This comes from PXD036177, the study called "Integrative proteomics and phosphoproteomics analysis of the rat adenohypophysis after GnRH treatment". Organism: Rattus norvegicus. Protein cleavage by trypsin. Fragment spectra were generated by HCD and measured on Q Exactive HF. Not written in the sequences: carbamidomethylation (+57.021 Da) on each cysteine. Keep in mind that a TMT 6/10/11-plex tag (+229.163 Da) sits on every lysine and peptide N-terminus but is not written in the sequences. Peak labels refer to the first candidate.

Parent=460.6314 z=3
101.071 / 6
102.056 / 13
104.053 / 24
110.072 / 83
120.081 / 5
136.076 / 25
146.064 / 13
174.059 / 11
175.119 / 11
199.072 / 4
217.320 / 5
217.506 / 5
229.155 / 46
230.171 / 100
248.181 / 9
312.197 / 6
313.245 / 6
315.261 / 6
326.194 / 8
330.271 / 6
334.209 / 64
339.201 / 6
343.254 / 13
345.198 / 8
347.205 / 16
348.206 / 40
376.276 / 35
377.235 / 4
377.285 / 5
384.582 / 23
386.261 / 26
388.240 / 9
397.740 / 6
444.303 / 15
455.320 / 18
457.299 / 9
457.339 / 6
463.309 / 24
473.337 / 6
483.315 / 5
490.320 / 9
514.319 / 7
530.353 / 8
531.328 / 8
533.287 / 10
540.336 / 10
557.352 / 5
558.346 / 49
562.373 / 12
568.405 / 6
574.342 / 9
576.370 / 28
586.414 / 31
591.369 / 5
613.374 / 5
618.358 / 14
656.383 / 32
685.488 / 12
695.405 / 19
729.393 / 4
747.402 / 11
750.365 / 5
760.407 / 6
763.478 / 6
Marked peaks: {"y2+ +PL": 229.155, "y3+ +K": 586.414, "y4+ +V": 685.488, "b1+ +L": 343.254, "b2+ +N": 457.299, "b3+ +T": 558.346, "b4+ +H": 695.405, "b4++": 348.206, "b5++ +V": 397.740, "b6++ +K": 576.370, "y3-H2O+": 568.405, "b3-H2O+": 540.336, "b4-H2O++": 339.201, "a1+": 315.261, "a3+": 530.353, "imm(H)": 110.072, "tag ion": 230.171}
Sequence: LNTHVKPL (99%)
Modified residues: only the fixed ones | Formula: C58[13C]8H112N14[15N]2O15 | Intensity explained: 45% | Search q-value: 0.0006 | Protein match: AP-1 complex subunit mu-1 (Ap1m1, Q32Q06) | Protein's organism: Rattus norvegicus | Observed mass: 1378.872 Da | Order not fixed by the main ion series: P7-L8